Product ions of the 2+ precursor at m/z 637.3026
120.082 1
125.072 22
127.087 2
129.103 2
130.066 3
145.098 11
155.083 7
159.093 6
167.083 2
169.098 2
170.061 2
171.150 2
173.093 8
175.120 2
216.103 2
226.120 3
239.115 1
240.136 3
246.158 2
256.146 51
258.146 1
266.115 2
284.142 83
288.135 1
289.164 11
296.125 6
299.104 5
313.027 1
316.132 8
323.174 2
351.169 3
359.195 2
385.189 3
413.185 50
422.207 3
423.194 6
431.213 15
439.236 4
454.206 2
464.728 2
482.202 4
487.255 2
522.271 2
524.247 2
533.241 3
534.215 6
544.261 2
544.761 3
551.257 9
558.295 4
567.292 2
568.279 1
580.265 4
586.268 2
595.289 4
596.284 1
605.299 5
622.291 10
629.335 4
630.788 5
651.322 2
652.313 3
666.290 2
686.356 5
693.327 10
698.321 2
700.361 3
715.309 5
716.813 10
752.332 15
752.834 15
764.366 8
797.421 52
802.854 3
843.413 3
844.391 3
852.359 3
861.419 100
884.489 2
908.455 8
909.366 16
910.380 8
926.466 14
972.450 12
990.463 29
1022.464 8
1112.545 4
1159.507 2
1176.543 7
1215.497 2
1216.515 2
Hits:
* PWEPAAAQM(ox)EK	confident, 99%
Chemical formula: C56H84N14O18S
Error: +7.7 ppm
Bond coverage: 8 of 10
Source protein: Breast cancer anti-estrogen resistance protein 3 (BCAR3, O75815)
Taxon: Homo sapiens
Assignments:
| m/z | ion |
|---|---|
| 423.194 | y3+ |
| 551.257 | y4+ |
| 622.291 | y5+ |
| 693.327 | y6+ |
| 764.366 | y7+ |
| 861.419 | y8+ |
| 431.213 | y8++ |
| 990.463 | y9+ |
| 1176.543 | y10+ |
| 284.142 | b2+ |
| 413.185 | b3+ |
| 652.313 | b6+ |
| 129.103 | y1-H2O+ |
| 258.146 | y2-H2O+ |
| 359.195 | y3-CH4SO+ |
| 487.255 | y4-CH4SO+ |
| 533.241 | y4-H2O+ |
| 558.295 | y5-CH4SO+ |
| 797.421 | y8-CH4SO+ |
| 843.413 | y8-H2O+ |
| 844.391 | y8-NH3+ |
| 422.207 | y8-H2O++ |
| 926.466 | y9-CH4SO+ |
| 972.450 | y9-H2O+ |
| 1112.545 | y10-CH4SO+ |
| 1159.507 | y10-NH3+ |
| 580.265 | y10-NH3++ |
| 256.146 | a2+ |
| 385.189 | a3+ |
| 605.299 | precursor-CH4SO++ |
| 169.098 | internal-PA |
| 240.136 | internal-PAA |
| 288.135 | internal-WE-CO |
| 316.132 | internal-WE |
| 439.236 | internal-PAAAQ |
| 586.268 | internal-PAAAQM(ox) |
| 159.093 | immonium W |

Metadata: Biological source: Homo sapiens. For digestion, trypsin was used. Fragmentation by HCD.